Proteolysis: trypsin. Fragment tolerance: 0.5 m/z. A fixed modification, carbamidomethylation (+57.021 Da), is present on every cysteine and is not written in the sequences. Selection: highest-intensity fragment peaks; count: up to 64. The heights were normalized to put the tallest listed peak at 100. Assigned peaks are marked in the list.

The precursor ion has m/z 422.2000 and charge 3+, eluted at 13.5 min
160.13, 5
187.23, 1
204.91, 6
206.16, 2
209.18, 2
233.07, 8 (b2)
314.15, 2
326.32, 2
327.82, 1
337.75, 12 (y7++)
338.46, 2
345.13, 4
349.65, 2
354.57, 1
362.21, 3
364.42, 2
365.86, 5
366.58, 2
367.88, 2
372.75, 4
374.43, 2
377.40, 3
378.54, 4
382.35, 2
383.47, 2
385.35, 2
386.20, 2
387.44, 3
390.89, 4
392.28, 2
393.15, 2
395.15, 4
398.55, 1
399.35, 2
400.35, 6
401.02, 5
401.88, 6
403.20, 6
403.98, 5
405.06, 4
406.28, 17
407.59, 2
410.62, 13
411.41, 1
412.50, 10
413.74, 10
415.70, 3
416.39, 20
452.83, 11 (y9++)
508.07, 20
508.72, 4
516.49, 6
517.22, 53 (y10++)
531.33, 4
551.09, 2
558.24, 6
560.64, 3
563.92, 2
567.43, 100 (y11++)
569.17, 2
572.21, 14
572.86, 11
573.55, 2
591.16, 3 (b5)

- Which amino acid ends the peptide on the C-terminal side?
  Lysine, K.

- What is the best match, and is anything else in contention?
  MTQDDAADKAAK (99%)

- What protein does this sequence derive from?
  Dipeptide and tripeptide permease A (dtpA, Q8X651, Escherichia coli), residues 485 to 496.